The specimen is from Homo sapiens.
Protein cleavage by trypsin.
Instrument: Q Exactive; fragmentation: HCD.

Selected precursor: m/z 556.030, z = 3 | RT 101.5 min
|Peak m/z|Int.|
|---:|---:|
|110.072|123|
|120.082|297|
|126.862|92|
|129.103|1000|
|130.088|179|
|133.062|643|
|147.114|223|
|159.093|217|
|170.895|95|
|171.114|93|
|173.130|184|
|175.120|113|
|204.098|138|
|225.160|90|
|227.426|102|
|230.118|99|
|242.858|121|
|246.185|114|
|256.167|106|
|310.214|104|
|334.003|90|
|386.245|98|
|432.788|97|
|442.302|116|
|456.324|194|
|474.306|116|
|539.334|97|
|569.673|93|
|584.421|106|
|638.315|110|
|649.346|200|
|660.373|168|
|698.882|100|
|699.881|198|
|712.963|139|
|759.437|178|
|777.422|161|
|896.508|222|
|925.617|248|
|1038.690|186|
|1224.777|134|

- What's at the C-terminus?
  The residue is lysine (K).

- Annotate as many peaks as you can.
  147.114 = y1; 246.185 = y2; 456.324 = y4; 584.421 = y5; 925.617 = y8; 1038.690 = y9; 1224.777 = y10; 712.963 = y12++; 442.302 = b4; 129.103 = y1-H2O; 130.088 = y1-NH3; 225.160 = b2-NH3; 310.214 = internal PIV; 159.093 = immonium W

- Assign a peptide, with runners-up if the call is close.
  KITVWLDLLKPIVK (secure)

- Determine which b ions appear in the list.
  b4.

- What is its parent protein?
  FERM, ARHGEF and pleckstrin domain-containing protein 1 (FARP1, Q9Y4F1), residues 90 to 103.

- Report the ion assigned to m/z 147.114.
  The ion at m/z 147.114 is y1, corresponding to the last residue (K), charge 1+.

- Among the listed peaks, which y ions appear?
  y1, y2, y4, y5, y8, y9, y10 and y12.